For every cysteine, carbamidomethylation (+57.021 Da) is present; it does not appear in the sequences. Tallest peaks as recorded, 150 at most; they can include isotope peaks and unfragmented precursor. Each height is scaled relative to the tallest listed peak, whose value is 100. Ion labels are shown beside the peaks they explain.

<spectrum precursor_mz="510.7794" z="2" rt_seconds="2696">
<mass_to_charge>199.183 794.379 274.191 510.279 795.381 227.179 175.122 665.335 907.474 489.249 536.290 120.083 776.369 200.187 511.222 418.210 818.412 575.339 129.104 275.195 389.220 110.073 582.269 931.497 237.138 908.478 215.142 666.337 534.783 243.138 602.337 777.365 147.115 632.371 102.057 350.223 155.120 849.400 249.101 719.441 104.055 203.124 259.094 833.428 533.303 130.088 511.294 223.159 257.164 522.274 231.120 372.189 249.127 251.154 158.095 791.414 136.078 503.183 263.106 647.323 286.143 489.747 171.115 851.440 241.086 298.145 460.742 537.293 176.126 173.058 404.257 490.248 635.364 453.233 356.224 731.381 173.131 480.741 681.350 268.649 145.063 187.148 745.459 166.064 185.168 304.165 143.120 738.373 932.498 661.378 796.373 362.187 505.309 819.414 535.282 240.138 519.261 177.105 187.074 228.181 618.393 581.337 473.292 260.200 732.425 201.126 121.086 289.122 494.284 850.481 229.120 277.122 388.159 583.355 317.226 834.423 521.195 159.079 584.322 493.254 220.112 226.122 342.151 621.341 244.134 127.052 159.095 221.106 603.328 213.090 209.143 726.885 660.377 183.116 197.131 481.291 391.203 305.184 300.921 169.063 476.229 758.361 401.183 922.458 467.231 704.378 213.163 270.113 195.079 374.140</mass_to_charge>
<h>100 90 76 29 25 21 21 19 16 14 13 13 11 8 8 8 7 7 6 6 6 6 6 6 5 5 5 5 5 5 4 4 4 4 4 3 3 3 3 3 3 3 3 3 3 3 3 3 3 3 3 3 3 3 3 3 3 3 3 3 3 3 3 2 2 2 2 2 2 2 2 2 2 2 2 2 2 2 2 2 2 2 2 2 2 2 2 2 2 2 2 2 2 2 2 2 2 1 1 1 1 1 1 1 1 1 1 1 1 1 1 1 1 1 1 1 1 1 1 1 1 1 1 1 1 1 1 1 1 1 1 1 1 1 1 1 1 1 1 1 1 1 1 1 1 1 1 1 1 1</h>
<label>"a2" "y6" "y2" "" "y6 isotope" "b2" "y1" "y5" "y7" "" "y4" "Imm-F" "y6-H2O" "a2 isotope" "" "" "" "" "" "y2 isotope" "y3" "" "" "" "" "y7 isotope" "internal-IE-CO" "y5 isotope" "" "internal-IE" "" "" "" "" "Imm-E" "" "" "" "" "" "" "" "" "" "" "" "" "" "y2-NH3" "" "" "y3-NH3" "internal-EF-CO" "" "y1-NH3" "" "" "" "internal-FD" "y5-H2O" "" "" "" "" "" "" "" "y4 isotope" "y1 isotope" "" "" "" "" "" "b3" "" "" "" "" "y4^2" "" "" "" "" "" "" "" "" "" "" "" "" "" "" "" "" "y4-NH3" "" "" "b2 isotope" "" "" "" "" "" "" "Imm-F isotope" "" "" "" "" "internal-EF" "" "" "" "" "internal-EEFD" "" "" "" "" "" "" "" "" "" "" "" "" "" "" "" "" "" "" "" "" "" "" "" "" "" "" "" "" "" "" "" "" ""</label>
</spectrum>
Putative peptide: LIEEFDVR (0.99)
Modifications: none; Calculated mass: 1019.5288 Da; Precursor error: +15.2 ppm; Matched intensity: 61%; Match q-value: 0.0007

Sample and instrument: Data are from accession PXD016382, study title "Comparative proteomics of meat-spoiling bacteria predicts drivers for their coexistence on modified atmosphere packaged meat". Sample conditions: material: bacterial cells; medium: meat simulation medium; time: exponential growth phase. Digestion of the proteins employed trypsin. Mass spectrometer: Q Exactive HF-X. Fragmentation method: HCD.